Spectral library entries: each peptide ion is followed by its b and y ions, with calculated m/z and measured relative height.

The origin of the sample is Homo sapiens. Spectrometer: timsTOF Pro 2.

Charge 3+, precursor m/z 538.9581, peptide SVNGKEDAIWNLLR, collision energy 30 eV
288.203 / 37 [y2+]
301.151 / 15 [b3+]
351.208 / 146 [y5++]
358.172 / 107 [b4+]
401.287 / 181 [y3+]
486.267 / 133 [b5+]
515.330 / 778 [y4+]
550.772 / 136 [b10++]
615.310 / 104 [b6+]
629.351 / 95 [y10++]
657.862 / 92 [y11++]
701.409 / 1000 [y5+]
714.883 / 298 [y12++]
730.337 / 180 [b7+]
764.418 / 105 [y13++]
801.374 / 398 [b8+]
814.493 / 180 [y6+]
885.531 / 60 [y7+]
914.458 / 243 [b9+]
1000.557 / 68 [y8+]
1129.600 / 44 [y9+]
1314.716 / 36 [y11+]

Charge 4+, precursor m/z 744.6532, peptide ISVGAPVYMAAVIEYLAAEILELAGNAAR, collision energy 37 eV
300.192 / 113 [b3+]
317.193 / 55 [y3+]
488.258 / 1000 [y5+]
525.303 / 124 [b6+]
559.295 / 988 [y6+]
672.379 / 217 [y7+]
801.421 / 228 [y8+]
914.505 / 168 [y9+]
958.528 / 114 [y18++]
1027.589 / 26 [y10+]
1156.632 / 62 [y11+]
1159.618 / 111 [b12+]
1227.669 / 150 [y12+]

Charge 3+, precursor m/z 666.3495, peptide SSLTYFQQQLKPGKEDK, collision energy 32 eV
288.155 / 375 [b3+]
389.203 / 725 [b4+]
391.182 / 837 [y3+]
401.227 / 341 [y7++]
519.277 / 202 [y4+]
576.299 / 360 [y5+]
585.828 / 246 [y10++]
649.857 / 248 [y11++]
673.352 / 767 [y6+]
723.391 / 1000 [y12++]
801.446 / 292 [y7+]
804.923 / 462 [y13++]
855.446 / 312 [y14++]
911.989 / 533 [y15++]
914.531 / 195 [y8+]
955.452 / 243 [b8+]
955.505 / 309 [y16++]

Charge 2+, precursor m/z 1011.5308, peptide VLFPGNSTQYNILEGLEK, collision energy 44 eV
213.160 / 674 [b2+]
276.155 / 369 [y2+]
360.228 / 1000 [b3+]
446.261 / 529 [y4+]
514.302 / 306 [b5+]
575.304 / 859 [y5+]
628.345 / 459 [b6+]
688.388 / 565 [y6+]
715.377 / 365 [b7+]
915.515 / 521 [y8+]
1078.578 / 416 [y9+]
1206.636 / 345 [y10+]
1221.590 / 90 [b11+]
1307.684 / 196 [y11+]
1394.716 / 322 [y12+]
1662.833 / 427 [y15+]

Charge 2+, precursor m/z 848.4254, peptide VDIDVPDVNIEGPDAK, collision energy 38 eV
328.187 / 223 [b3+]
430.230 / 95 [y4+]
443.214 / 337 [b4+]
487.251 / 253 [y5+]
542.282 / 1000 [b5+]
616.294 / 36 [y6+]
639.335 / 128 [b6+]
729.378 / 316 [y7+]
754.362 / 112 [b7+]
843.421 / 249 [y8+]
853.430 / 186 [b8+]
942.489 / 49 [y9+]
967.473 / 57 [b9+]
1057.516 / 175 [y10+]
1080.557 / 54 [b10+]
1154.569 / 406 [y11+]
1253.637 / 126 [y12+]
1368.664 / 75 [y13+]
1596.775 / 179 [y15+]

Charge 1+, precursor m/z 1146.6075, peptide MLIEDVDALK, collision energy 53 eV
245.132 / 672 [b2+]
487.258 / 772 [b4+]
545.329 / 743 [y5+]
602.285 / 696 [b5+]
660.356 / 170 [y6+]
789.399 / 503 [y7+]
816.381 / 1000 [b7+]
887.418 / 713 [b8+]
902.483 / 655 [y8+]
1000.502 / 497 [b9+]

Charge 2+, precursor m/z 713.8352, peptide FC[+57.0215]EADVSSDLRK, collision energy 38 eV
308.106 / 527 [b2+]
416.298 / 1000 [y3+]
508.186 / 130 [b4+]
705.389 / 645 [y6+]
804.457 / 882 [y7+]
919.484 / 704 [y8+]
990.521 / 580 [y9+]
1119.564 / 479 [y10+]

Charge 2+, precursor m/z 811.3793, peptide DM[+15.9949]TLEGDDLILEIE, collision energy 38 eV
261.145 / 649 [y2+]
263.070 / 739 [b2+]
364.117 / 569 [b3+]
390.187 / 984 [y3+]
477.201 / 660 [b4+]
503.271 / 537 [y4+]
606.244 / 192 [b5+]
616.355 / 787 [y5+]
663.265 / 665 [b6+]
729.439 / 372 [y6+]
778.292 / 1000 [b7+]
893.319 / 463 [b8+]
1006.403 / 623 [b9+]
1016.515 / 548 [y9+]
1119.487 / 356 [b10+]
1232.572 / 383 [b11+]
1361.614 / 404 [b12+]
1474.698 / 542 [b13+]

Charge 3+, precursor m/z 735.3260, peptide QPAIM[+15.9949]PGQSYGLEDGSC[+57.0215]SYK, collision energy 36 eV
557.239 / 995 [y4+]
557.275 / 463 [b5+]
558.237 / 635 [y10++]
683.285 / 685 [y12++]
701.292 / 438 [y6+]
711.349 / 670 [b7+]
816.319 / 729 [y7+]
839.408 / 946 [b8+]
926.440 / 1000 [b9+]
945.362 / 724 [y8+]
1058.446 / 591 [y9+]
1089.503 / 325 [b10+]
1115.467 / 369 [y10+]
1146.525 / 660 [b11+]

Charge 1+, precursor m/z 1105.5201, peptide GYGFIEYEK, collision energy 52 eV
278.114 / 533 [b3+]
425.182 / 400 [b4+]
439.219 / 822 [y3+]
538.266 / 393 [b5+]
568.261 / 1000 [y4+]
667.309 / 304 [b6+]
681.345 / 222 [y5+]
828.414 / 430 [y6+]
830.372 / 500 [b7+]
885.435 / 411 [y7+]
959.415 / 370 [b8+]

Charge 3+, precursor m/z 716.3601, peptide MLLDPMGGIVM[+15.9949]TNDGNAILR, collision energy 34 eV
245.132 / 921 [b2+]
358.216 / 528 [b3+]
401.287 / 708 [y3+]
436.733 / 866 [y8++]
473.243 / 579 [b4+]
560.774 / 417 [y10++]
570.296 / 579 [b5+]
586.367 / 407 [y5+]
610.309 / 1000 [y11++]
643.389 / 699 [y6+]
758.416 / 468 [y7+]
815.379 / 565 [b8+]
837.919 / 829 [y16++]
872.458 / 306 [y8+]
895.432 / 606 [y17++]
928.463 / 384 [b9+]
973.506 / 273 [y9+]
1027.531 / 301 [b10+]
1120.542 / 380 [y10+]
1174.567 / 449 [b11+]
1219.610 / 366 [y11+]

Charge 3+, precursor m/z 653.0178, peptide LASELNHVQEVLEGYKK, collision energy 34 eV
272.160 / 652 [b3+]
401.203 / 261 [b4+]
438.271 / 606 [y3+]
495.293 / 438 [y4+]
547.298 / 402 [y9++]
610.817 / 709 [b11++]
624.335 / 337 [y5+]
665.362 / 30 [y11++]
667.359 / 394 [b12++]
722.383 / 660 [y12++]
737.419 / 304 [y6+]
778.925 / 636 [y13++]
836.488 / 220 [y7+]
843.446 / 332 [y14++]
886.963 / 614 [y15++]
922.481 / 1000 [y16++]
992.516 / 190 [b9+]
1093.589 / 128 [y9+]
1121.559 / 185 [b10+]

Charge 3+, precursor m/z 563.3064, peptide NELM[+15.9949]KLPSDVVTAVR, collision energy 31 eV
244.093 / 394 [b2+]
274.187 / 292 [y2+]
345.224 / 343 [y3+]
357.177 / 622 [b3+]
446.272 / 1000 [y4+]
472.264 / 526 [y9++]
504.212 / 119 [b4+]
522.755 / 417 [b9++]
528.806 / 263 [y10++]
545.341 / 949 [y5+]
632.307 / 346 [b5+]
644.409 / 311 [y6+]
666.371 / 429 [y12++]
722.913 / 228 [y13++]
745.391 / 282 [b6+]
759.436 / 474 [y7+]
846.468 / 321 [y8+]
943.521 / 840 [y9+]
1044.503 / 221 [b9+]
1056.605 / 221 [y10+]